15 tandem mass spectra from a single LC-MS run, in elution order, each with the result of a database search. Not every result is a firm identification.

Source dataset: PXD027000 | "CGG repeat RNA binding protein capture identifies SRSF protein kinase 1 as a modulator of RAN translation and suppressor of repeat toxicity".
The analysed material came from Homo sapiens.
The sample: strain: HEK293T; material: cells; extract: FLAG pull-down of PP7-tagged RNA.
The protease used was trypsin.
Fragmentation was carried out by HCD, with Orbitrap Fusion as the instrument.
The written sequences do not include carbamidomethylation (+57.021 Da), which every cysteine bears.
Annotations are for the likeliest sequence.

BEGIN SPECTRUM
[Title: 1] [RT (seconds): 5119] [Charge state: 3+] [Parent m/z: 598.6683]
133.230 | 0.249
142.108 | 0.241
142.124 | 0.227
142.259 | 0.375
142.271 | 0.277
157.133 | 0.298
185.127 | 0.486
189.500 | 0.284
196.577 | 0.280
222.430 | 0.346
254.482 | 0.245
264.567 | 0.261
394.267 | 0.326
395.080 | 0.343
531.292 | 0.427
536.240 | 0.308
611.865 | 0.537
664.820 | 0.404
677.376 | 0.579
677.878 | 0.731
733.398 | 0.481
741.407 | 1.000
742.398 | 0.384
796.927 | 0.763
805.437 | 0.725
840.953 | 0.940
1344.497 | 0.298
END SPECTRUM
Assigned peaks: 741.407 [y13^2], 840.953 [y15^2], 796.927 [y14-NH3^2], 677.878 [y12^2 isotope], 805.437 [y14^2], 677.376 [y12^2], 611.865 [y11^2], 185.127 [b2], 157.133 [a2]
Best candidate: LAQQMENR(+6.02)PSVQAALK(+4.03), probable
Error: -1.8 ppm
Intensity explained: 51%

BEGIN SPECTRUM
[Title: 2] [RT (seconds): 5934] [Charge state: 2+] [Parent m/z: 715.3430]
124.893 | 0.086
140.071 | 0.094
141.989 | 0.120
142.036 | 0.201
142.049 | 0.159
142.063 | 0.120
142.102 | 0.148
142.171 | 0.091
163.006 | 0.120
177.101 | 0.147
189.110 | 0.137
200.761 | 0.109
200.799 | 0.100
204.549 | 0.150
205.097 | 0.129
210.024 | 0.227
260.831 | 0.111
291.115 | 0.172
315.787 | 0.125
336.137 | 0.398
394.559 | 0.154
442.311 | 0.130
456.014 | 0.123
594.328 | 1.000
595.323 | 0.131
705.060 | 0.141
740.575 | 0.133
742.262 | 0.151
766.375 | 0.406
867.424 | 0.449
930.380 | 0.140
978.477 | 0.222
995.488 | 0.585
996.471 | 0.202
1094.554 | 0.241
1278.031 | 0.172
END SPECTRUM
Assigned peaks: 594.328 [y6], 995.488 [y10], 867.424 [y9], 766.375 [y8], 336.137 [b3], 1094.554 [y11], 177.101 [a2], 205.097 [b2]
Best candidate: GFMVQTGDPTGTGR(+6.02), probable
Error: -3.4 ppm
Intensity explained: 46%

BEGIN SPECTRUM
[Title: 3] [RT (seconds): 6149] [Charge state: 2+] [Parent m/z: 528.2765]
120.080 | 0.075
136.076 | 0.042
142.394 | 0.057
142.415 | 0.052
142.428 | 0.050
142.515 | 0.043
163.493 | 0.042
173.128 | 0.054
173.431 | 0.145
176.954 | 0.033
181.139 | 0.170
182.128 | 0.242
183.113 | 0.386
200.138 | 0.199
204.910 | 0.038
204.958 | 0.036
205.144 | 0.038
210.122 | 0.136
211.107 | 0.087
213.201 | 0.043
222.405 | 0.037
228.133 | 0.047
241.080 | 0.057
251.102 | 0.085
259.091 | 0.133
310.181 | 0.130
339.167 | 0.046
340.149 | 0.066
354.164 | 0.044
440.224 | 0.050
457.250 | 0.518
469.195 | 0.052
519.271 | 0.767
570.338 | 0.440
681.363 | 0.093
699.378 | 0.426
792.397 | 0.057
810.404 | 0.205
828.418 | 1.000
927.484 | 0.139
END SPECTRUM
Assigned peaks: 828.418 [y6], 519.271 [p-H2O^2], 457.250 [y3], 570.338 [y4], 699.378 [y5], 810.404 [y6-H2O], 200.138 [a2], 181.139 [y1], 927.484 [y7], 210.122 [b2-H2O], 259.091 [int. EE], 310.181 [y2], 681.363 [y5-H2O], 211.107 [b2-NH3], 120.080 [imm. F], 340.149 [b3-NH3], 241.080 [int. EE-H2O], 469.195 [b4-NH3], 440.224 [y3-NH3], 228.133 [b2], 339.167 [b3-H2O]
Best candidate: QVEELFER(+6.02), confident
Error: -0.6 ppm
Intensity explained: 76%

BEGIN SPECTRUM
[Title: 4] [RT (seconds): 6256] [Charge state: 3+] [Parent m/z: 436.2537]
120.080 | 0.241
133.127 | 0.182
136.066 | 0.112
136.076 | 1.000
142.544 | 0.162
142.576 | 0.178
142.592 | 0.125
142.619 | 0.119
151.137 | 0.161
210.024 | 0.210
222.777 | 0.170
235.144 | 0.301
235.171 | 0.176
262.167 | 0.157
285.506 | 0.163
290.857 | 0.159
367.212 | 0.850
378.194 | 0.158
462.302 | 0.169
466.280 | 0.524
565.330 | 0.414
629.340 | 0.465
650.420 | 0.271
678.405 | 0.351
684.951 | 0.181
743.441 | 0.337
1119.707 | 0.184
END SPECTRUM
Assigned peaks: 136.076 [imm. Y], 367.212 [y3], 466.280 [y4], 629.340 [y5], 565.330 [b5], 678.405 [b6], 120.080 [imm. F], 133.127 [y1-H2O], 151.137 [y1], 262.167 [y2-H2O]
Best candidate: K(+4.03)FLDGIYVSEK(+4.03), confident
Error: -2.1 ppm
Intensity explained: 58%

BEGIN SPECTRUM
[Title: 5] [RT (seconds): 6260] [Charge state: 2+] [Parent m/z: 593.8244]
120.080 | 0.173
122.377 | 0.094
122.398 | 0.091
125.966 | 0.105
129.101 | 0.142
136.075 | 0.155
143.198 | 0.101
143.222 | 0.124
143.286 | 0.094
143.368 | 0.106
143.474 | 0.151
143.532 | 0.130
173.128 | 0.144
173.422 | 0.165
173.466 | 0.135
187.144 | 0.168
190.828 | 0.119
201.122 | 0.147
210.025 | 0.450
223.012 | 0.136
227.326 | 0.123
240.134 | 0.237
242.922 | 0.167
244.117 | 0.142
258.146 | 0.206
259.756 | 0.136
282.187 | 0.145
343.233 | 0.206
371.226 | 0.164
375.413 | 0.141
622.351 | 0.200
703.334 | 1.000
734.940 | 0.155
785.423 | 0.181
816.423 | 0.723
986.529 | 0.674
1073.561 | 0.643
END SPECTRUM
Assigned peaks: 703.334 [y5], 816.423 [y6], 986.529 [y8], 1073.561 [y9], 240.134 [b3-H2O], 258.146 [b3], 343.233 [a4], 371.226 [b4], 136.075 [imm. Y], 201.122 [b2], 282.187 [y2], 173.128 [a2]
Best candidate: ISGLIYEETR(+6.02), confident
Error: +0.5 ppm
Intensity explained: 54%

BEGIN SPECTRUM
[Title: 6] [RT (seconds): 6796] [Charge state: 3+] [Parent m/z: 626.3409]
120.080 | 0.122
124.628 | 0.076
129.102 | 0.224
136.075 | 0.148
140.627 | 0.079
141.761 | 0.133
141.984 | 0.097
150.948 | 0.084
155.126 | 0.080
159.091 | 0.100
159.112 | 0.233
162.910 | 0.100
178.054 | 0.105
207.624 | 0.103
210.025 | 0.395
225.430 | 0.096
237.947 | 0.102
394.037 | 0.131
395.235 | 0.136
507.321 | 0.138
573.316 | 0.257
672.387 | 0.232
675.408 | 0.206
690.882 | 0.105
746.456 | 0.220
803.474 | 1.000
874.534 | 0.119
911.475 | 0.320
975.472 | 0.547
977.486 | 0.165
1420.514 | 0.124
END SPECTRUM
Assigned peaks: 803.474 [b8], 975.472 [y9], 911.475 [y9-CH4SO], 573.316 [y5], 672.387 [y6], 746.456 [b7], 675.408 [b6], 507.321 [b4], 155.126 [y1]
Best candidate: LNR(+10.01)LPAAGVGDMVM(+15.99)ATVK(+8.01), probable
Error: -1.1 ppm
Intensity explained: 50%

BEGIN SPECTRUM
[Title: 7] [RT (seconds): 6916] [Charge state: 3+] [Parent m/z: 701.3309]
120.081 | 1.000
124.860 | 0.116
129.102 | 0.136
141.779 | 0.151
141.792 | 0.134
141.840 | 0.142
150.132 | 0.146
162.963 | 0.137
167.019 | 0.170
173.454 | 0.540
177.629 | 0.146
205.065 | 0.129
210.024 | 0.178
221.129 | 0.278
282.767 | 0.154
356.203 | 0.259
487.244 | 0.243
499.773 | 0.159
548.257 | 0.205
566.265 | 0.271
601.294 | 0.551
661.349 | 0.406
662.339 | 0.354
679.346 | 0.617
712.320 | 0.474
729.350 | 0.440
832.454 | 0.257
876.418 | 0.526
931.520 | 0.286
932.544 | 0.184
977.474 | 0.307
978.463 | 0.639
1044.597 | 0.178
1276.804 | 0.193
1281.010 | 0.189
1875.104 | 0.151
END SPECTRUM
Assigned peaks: 120.081 [imm. F], 978.463 [b9], 679.346 [b6], 601.294 [y5], 876.418 [y7], 712.320 [y12^2], 729.350 [y6], 661.349 [b6-H2O], 977.474 [y8], 566.265 [b5], 356.203 [y3], 487.244 [y4], 548.257 [b5-H2O]
Best candidate: NLNHSLPSDFTFQNMNSK(+8.01), confident
Error: -3.3 ppm
Intensity explained: 57%

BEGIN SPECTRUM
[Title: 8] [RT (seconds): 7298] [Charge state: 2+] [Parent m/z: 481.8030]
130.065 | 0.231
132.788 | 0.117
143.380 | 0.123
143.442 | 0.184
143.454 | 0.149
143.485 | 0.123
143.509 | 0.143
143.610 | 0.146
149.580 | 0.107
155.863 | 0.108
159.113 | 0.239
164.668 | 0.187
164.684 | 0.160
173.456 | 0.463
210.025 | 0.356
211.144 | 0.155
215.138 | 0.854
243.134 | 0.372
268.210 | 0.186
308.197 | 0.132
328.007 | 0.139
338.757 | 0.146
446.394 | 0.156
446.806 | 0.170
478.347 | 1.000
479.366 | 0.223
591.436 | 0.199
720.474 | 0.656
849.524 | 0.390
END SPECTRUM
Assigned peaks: 478.347 [y4], 215.138 [a2], 720.474 [y6], 849.524 [y7], 243.134 [b2], 591.436 [y5], 268.210 [y2], 211.144 [int. IP]
Best candidate: LEEIPLIK(+8.01), confident
Error: -2.6 ppm
Intensity explained: 50%

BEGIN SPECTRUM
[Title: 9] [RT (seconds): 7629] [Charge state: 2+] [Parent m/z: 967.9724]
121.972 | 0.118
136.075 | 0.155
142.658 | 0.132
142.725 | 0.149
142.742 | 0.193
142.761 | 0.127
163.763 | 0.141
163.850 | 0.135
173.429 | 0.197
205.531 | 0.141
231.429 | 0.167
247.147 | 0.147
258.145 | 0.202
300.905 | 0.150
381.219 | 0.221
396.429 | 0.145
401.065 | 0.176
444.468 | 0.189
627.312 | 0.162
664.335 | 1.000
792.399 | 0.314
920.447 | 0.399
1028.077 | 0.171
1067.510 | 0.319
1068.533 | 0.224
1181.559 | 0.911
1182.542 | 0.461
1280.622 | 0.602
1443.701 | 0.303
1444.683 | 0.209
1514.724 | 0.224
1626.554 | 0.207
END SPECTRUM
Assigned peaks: 664.335 [y6], 1181.559 [y10], 1280.622 [y11], 920.447 [y8], 1067.510 [y9], 792.399 [y7], 1443.701 [y12], 1514.724 [y13], 381.219 [y3], 258.145 [b3], 136.075 [imm. Y]
Best candidate: SLGYAYVNFQQPADAER(+6.02), confident
Error: +1.9 ppm
Intensity explained: 55%

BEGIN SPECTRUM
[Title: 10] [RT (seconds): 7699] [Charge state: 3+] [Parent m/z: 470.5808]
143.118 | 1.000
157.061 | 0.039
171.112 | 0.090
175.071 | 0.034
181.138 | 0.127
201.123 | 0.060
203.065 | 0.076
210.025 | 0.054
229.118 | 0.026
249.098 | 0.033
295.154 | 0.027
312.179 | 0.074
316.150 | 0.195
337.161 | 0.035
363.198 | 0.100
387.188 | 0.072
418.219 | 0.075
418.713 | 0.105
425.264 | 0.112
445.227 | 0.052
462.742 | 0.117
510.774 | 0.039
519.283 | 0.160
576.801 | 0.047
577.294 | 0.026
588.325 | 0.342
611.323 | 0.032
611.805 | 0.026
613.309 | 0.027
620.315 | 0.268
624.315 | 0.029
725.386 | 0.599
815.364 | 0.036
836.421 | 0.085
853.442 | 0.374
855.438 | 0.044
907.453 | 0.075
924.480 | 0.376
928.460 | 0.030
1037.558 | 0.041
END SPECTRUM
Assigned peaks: 143.118 [a2], 725.386 [y5], 924.480 [y7], 853.442 [y6], 588.325 [y4], 620.315 [y10^2], 316.150 [int. ISD], 519.283 [y8^2], 181.138 [y1], 462.742 [y7^2], 425.264 [y3], 418.713 [y6-NH3^2], 363.198 [y5^2], 171.112 [b2], 836.421 [y6-NH3], 203.065 [int. SD], 907.453 [y7-NH3], 312.179 [y2], 387.188 [int. SDLA], 201.123 [int. IS], 576.801 [y9^2], 1037.558 [y8], 510.774 [y8-NH3^2], 337.161 [int. AQH], 175.071 [int. SD-CO], 295.154 [y2-NH3], 611.805 [y10-NH3^2], 229.118 [int. DL]
Best candidate: GISDLAQHYLMR(+6.02), confident
Error: -1.6 ppm
Intensity explained: 91%

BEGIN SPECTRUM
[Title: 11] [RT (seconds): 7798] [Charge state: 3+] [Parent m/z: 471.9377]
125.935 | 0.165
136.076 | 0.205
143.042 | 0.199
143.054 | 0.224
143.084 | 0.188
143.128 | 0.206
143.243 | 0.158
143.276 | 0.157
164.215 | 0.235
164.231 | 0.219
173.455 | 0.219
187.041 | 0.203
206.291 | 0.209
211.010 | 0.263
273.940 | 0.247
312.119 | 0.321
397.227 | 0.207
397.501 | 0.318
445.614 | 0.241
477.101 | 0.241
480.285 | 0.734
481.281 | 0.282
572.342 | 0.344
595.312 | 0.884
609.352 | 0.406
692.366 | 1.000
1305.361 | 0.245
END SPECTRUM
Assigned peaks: 692.366 [y6], 595.312 [y5], 480.285 [y4], 609.352 [b5]
Best candidate: K(+4.03)IEFSLPDLEGR(+6.02), likely

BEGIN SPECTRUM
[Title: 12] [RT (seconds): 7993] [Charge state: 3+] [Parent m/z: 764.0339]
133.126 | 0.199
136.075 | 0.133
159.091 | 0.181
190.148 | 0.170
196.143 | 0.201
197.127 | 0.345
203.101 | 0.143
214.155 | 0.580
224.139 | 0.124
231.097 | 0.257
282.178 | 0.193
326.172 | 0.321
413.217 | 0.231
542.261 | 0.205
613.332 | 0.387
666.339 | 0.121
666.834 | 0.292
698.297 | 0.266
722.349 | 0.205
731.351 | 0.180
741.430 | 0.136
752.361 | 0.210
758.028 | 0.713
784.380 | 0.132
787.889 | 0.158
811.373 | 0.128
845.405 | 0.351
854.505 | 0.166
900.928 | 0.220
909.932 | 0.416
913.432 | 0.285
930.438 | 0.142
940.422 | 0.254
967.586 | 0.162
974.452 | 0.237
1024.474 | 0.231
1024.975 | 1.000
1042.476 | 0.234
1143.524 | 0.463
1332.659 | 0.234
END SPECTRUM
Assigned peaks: 1024.975 [y17^2], 758.028 [p-H2O^3], 214.155 [a2], 1143.524 [y9], 909.932 [y15^2], 845.405 [y14^2], 326.172 [b3-NH3], 666.834 [y11^2], 913.432 [y7], 698.297 [b6-H2O], 231.097 [int. TE], 940.422 [b8-H2O], 974.452 [y16^2], 1332.659 [y11], 1042.476 [y8], 413.217 [y3], 1024.474 [y8-H2O], 900.928 [y15-H2O^2], 542.261 [y4], 722.349 [y12-H2O^2], 133.126 [y1-H2O], 282.178 [y2], 731.351 [y12^2], 190.148 [int. GK(+4.03)], 787.889 [y13^2], 203.101 [int. TE-CO], 930.438 [b16-H2O^2], 784.380 [y6], 811.373 [b7-H2O], 224.139 [b2-H2O]
Best candidate: QITEEDLEGK(+4.03)TEEEIEMMK(+4.03), confident
Error: -2.0 ppm
Intensity explained: 81%

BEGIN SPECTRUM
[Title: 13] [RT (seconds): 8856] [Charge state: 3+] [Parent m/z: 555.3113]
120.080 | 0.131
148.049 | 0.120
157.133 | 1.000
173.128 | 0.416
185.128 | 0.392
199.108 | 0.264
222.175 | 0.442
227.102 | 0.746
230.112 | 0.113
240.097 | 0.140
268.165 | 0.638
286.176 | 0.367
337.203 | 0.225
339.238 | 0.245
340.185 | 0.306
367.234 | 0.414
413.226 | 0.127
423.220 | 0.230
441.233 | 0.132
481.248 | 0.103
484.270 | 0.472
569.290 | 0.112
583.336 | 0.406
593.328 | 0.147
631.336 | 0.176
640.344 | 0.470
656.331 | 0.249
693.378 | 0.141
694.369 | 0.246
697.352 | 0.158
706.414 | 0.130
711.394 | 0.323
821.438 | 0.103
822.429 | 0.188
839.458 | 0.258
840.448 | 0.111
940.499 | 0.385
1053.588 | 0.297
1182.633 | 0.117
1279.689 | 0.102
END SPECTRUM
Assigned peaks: 157.133 [a2], 227.102 [int. PE], 268.165 [b3-H2O], 484.270 [y4], 640.344 [y11^2], 222.175 [y2], 367.234 [b4-H2O], 583.336 [y5], 185.128 [b2], 940.499 [y8], 286.176 [b3], 711.394 [y6], 340.185 [int. PEL], 1053.588 [y9], 199.108 [int. PE-CO], 839.458 [y7], 694.369 [y6-NH3], 337.203 [y3], 822.429 [y7-NH3], 631.336 [y11-H2O^2], 697.352 [int. PELTQQ], 593.328 [b6-H2O], 693.378 [y6-H2O], 441.233 [int. PELT], 120.080 [imm. F], 706.414 [b7-H2O], 1182.633 [y10], 230.112 [int. TQ], 569.290 [int. PELTQ], 821.438 [y7-H2O], 1279.689 [y11]
Best candidate: ALTVPELTQQVFDAK(+4.03), confident
Error: -0.6 ppm
Intensity explained: 84%

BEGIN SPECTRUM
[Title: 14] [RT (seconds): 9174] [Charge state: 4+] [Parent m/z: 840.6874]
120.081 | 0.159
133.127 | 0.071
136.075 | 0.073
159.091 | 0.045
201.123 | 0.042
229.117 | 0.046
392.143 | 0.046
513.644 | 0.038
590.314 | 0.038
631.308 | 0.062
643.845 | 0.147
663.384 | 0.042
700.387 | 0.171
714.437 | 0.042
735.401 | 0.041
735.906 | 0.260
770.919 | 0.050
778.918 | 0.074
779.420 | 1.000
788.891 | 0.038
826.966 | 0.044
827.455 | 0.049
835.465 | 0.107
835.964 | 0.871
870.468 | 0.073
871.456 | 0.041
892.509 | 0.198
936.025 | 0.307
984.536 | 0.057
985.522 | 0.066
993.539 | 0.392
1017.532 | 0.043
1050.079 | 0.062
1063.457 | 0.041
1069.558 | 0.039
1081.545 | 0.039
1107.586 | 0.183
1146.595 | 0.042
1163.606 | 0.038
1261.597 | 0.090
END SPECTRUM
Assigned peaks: 779.420 [y14^2], 835.964 [y15^2], 993.539 [y18^2], 936.025 [y17^2], 735.906 [y13^2], 892.509 [y16^2], 1107.586 [y20^2], 700.387 [y12^2], 120.081 [imm. F], 643.845 [y11^2], 1261.597 [b11], 870.468 [b8], 136.075 [imm. Y], 1050.079 [y19^2], 631.308 [b11^2], 984.536 [y18-H2O^2], 770.919 [y14-NH3^2], 827.455 [y15-NH3^2], 392.143 [int. FED], 229.117 [int. DL], 826.966 [y15-H2O^2], 1017.532 [b9], 1146.595 [b10], 714.437 [y6], 201.123 [int. SL], 1069.558 [y9-NH3], 1163.606 [y21-NH3^2], 788.891 [b14^2]
Best candidate: LK(+4.03)GFGYAEFEDLDSLLSALSLNEESLGNR(+6.02)R(+6.02), probable
Error: -5.4 ppm
Intensity explained: 88%

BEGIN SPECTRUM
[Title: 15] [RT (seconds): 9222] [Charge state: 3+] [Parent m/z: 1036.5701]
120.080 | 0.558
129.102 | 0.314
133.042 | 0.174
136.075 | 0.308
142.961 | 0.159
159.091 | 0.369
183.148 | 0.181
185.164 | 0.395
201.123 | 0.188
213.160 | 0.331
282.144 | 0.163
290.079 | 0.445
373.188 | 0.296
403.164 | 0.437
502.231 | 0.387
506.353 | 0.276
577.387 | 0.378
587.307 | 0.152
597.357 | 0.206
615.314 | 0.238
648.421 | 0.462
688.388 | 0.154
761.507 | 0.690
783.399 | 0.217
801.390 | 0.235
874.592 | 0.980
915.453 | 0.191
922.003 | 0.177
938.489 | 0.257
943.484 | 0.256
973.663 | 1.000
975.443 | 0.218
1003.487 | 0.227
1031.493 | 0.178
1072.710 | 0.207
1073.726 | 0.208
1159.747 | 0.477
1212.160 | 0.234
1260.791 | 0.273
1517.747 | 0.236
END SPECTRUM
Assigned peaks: 973.663 [y9], 874.592 [y8], 761.507 [y7], 1159.747 [y11], 648.421 [y6], 290.079 [int. CE], 403.164 [int. LCE], 185.164 [a2], 502.231 [b4], 577.387 [y5], 213.160 [b2], 373.188 [b3], 506.353 [y4], 1260.791 [y12], 615.314 [b5], 801.390 [b7], 1072.710 [y10], 915.453 [b17-H2O^2], 133.042 [imm. C(cam)]
Best candidate: VLCELADLQDK(+4.03)EVGDGTTSVVIIAAELLK(+4.03), confident
Error: -1.2 ppm
Intensity explained: 61%